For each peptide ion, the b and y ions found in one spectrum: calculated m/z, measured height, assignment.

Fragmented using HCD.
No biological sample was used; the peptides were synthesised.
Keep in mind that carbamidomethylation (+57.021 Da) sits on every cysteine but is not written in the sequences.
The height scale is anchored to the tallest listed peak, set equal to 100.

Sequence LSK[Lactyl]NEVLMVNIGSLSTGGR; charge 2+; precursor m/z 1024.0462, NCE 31
175.1190, 83 [y1+]
201.1234, 50 [b2+]
232.1404, 13 [y2+]
390.2096, 7 [y4+]
401.2395, 24 [b3+]
477.2416, 12 [y5+]
515.2824, 13 [b4+]
590.3256, 26 [y6+]
644.3250, 39 [b5+]
652.8532, 8 [y13++]
657.3603, 8 [b11++]
677.3577, 10 [y7+]
734.3792, 64 [y8+]
743.3934, 8 [b6+]
847.4632, 19 [y9+]
961.5061, 69 [y10+]
1060.5746, 100 [y11+]
1086.5863, 7 [b9+]
1191.6150, 81 [y12+]
1304.6991, 63 [y13+]
1403.7675, 14 [y14+]
1532.8101, 5 [y15+]
1646.8530, 16 [y16+]

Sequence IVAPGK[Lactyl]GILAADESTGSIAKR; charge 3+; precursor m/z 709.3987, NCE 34
175.1190, 55 [y1+]
213.1598, 61 [b2+]
284.1969, 24 [b3+]
303.2139, 2 [y2+]
374.2510, 11 [y3+]
410.2378, 6 [y8++]
474.7591, 7 [y9++]
487.3351, 5 [y4+]
567.7911, 11 [y11++]
574.3671, 5 [y5+]
603.3097, 7 [y12++]
631.3886, 31 [y6+]
638.3872, 16 [b6+]
659.8517, 10 [y13++]
732.4363, 22 [y7+]
744.9045, 13 [y15++]
819.4683, 31 [y8+]
844.9625, 7 [y16++]
873.4733, 100 [y17++]
921.9996, 50 [y18++]
948.5109, 26 [y9+]
957.5182, 18 [y19++]
1063.5378, 26 [y10+]
1134.5750, 37 [y11+]
1205.6121, 40 [y12+]
1318.6962, 30 [y13+]
1431.7802, 4 [y14+]
1488.8016, 13 [y15+]

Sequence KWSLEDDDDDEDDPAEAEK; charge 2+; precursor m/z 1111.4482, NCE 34
147.1128, 10 [y1+]
276.1554, 13 [y2+]
315.1815, 11 [b2+]
347.1925, 27 [y3+]
402.2136, 5 [b3+]
476.2351, 10 [y4+]
644.3250, 100 [y6+]
759.3519, 17 [y7+]
759.3672, 17 [b6+]
1578.5562, 32 [y14+]
1578.5714, 32 [b13+]
1707.5988, 7 [y15+]

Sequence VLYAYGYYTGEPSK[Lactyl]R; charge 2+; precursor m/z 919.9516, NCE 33
175.1190, 47 [y1+]
213.1598, 53 [b2+]
376.2231, 33 [b3+]
447.2602, 27 [b4+]
559.3198, 87 [y4+]
745.3839, 43 [y6+]
846.4316, 44 [y7+]
870.4174, 48 [y14++]
1009.4949, 71 [y8+]
1172.5582, 38 [y9+]
1229.5797, 100 [y10+]
1392.6431, 79 [y11+]
1463.6802, 39 [y12+]
1464.6682, 26 [b13+]
1626.7434, 29 [y13+]

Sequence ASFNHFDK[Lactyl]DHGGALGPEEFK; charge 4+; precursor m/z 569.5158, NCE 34
147.1128, 42 [y1+]
159.0764, 19 [b2+]
294.1812, 65 [y2+]
325.1632, 67 [y5++]
353.6740, 11 [y6++]
420.1878, 3 [b4+]
423.2238, 17 [y3+]
462.5338, 1 [b12+++]
486.2129, 5 [b13+++]
510.2327, 1 [b8++]
552.2664, 35 [y4+]
557.2466, 9 [b5+]
567.7462, 1 [b9++]
571.2855, 10 [y11++]
619.2918, 19 [y16+++]
636.2756, 17 [b10++]
649.3192, 46 [y5+]
657.3062, 7 [y17+++]
661.2940, 3 [b18+++]
664.7864, 15 [b11++]
693.2971, 88 [b12++]
704.3151, 3 [b6+]
706.3290, 60 [y18+++]
706.3406, 60 [y6+]
728.8157, 100 [b13++]
735.3396, 27 [y19+++]
785.3577, 7 [b14++]
786.3704, 11 [y14++]
813.8684, 19 [b15++]
819.3420, 5 [b7+]
819.4247, 11 [y7+]
859.9047, 24 [y15++]
890.4618, 3 [y8+]
928.4341, 9 [y16++]
947.4833, 9 [y9+]
985.4556, 6 [y17++]
1004.5048, 24 [y10+]
1019.4581, 3 [b8+]
1134.4851, 8 [b9+]
1141.5636, 4 [y11+]
1256.5906, 2 [y12+]

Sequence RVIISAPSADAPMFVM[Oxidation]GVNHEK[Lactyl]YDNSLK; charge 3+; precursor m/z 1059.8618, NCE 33
147.1128, 19 [y1+]
260.1969, 13 [y2+]
347.2289, 14 [y3+]
369.2371, 2 [b7++]
369.2609, 7 [b3+]
412.7531, 2 [b8++]
461.2718, 22 [y4+]
482.3449, 10 [b4+]
505.7851, 17 [b10++]
541.3036, 17 [b11++]
569.3770, 7 [b5+]
576.2988, 11 [y5+]
589.8300, 23 [b12++]
603.2935, 9 [y9++]
640.4141, 50 [b6+]
655.3503, 6 [b13++]
660.3149, 5 [y10++]
709.8492, 3 [y11++]
728.8845, 4 [b14++]
738.3599, 10 [y12++]
739.3621, 17 [y6+]
778.4187, 2 [b15++]
811.8776, 5 [y13++]
824.4988, 4 [b8+]
861.4118, 4 [y14++]
895.5359, 7 [b9+]
934.9460, 2 [y15++]
939.4782, 16 [y7+]
1010.5629, 100 [b10+]
1048.9927, 6 [y17++]
1055.5322, 4 [b20++]
1068.5208, 15 [y8+]
1081.6000, 92 [b11+]
1084.5112, 3 [y18++]
1120.0536, 4 [b21++]
1205.5797, 15 [y9+]
1220.1116, 5 [b22++]
1301.6433, 3 [b23++]
1309.6932, 28 [b13+]
1319.6227, 21 [y10+]
1359.1567, 4 [b24++]
1416.1782, 4 [b25++]
1418.6910, 7 [y11+]
1456.7617, 14 [b14+]
1459.6942, 5 [b26++]
1475.7125, 20 [y12+]
1555.8301, 11 [b15+]
1622.7479, 7 [y13+]
1721.8163, 2 [y14+]

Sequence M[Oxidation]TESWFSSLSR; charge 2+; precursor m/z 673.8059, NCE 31
175.1190, 49 [y1+]
249.0903, 67 [b2+]
262.1510, 27 [y2+]
348.6874, 1 [y6++]
375.2350, 13 [y3+]
378.1329, 19 [b3+]
441.7271, 1 [y7++]
465.1650, 7 [b4+]
549.2991, 64 [y5+]
696.3675, 100 [y6+]
882.4468, 64 [y7+]
885.3447, 1 [b7+]
969.4789, 58 [y8+]
972.3768, 1 [b8+]
1098.5215, 46 [y9+]
1199.5691, 13 [y10+]

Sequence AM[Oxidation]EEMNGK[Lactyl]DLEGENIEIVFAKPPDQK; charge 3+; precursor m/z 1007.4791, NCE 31
147.1128, 11 [y1+]
219.0798, 26 [b2+]
244.1292, 7 [y4++]
275.1714, 24 [y2+]
348.1224, 12 [b3+]
465.7558, 13 [y8++]
477.1650, 16 [b4+]
487.2511, 9 [y4+]
515.2900, 15 [y9++]
584.3038, 100 [y5+]
608.2054, 13 [b5+]
636.3533, 3 [y11++]
692.8954, 1 [y12++]
712.3988, 26 [y6+]
722.2484, 12 [b6+]
749.9169, 1 [y13++]
783.4359, 25 [y7+]
818.8269, 1 [b14++]
842.9489, 3 [y15++]
875.3690, 7 [b15++]
907.4702, 11 [y16++]
930.5043, 36 [y8+]
939.8903, 4 [b16++]
964.0122, 4 [y17++]
979.3859, 16 [b8+]
1021.5257, 3 [y18++]
1029.5728, 17 [y9+]
1094.4128, 10 [b9+]
1142.6569, 3 [y10+]
1150.0945, 6 [y20++]
1207.1160, 15 [y21++]
1207.4969, 5 [b10+]
1271.6995, 15 [y11+]
1336.5396, 3 [b11+]
1337.1575, 4 [y23++]
1384.7834, 2 [y12+]
1393.5610, 1 [b12+]
1401.6787, 4 [y24++]
1437.6622, 1 [b25++]
1498.8264, 2 [y13+]
1636.6465, 1 [b14+]
1813.9331, 3 [y16+]
1878.7732, 1 [b16+]
1927.0171, 1 [y17+]

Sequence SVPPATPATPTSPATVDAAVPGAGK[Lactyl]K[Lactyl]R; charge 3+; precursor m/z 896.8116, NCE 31
175.1190, 6 [y1+]
187.1077, 1 [b2+]
284.1605, 1 [b3+]
375.2350, 1 [y2+]
429.2456, 32 [y7++]
478.7798, 4 [y8++]
553.2980, 7 [b6+]
575.3511, 1 [y3+]
632.3726, 5 [y4+]
650.3508, 1 [b7+]
703.4097, 2 [y5+]
721.3879, 4 [b8+]
760.4312, 7 [y6+]
822.4356, 16 [b9+]
857.4839, 100 [y7+]
885.4733, 1 [y17++]
956.5524, 5 [y8+]
1020.5360, 1 [b11+]
1027.5895, 4 [y9+]
1098.6266, 1 [y10+]
1107.5681, 4 [b12+]
1204.6208, 1 [b13+]
1213.6536, 2 [y11+]
1275.6580, 1 [b14+]
1581.8595, 1 [y15+]

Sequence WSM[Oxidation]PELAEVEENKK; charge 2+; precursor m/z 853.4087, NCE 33
147.1128, 12 [y1+]
274.1186, 8 [b2+]
275.2078, 4 [y2+]
389.2507, 8 [y3+]
421.1540, 13 [b3+]
518.2933, 9 [y4+]
643.3353, 18 [y11++]
647.3359, 16 [y5+]
716.8530, 7 [y12++]
746.4043, 12 [y6+]
875.4469, 13 [y7+]
946.4840, 23 [y8+]
1059.5681, 23 [y9+]
1188.6107, 8 [y10+]
1285.6635, 100 [y11+]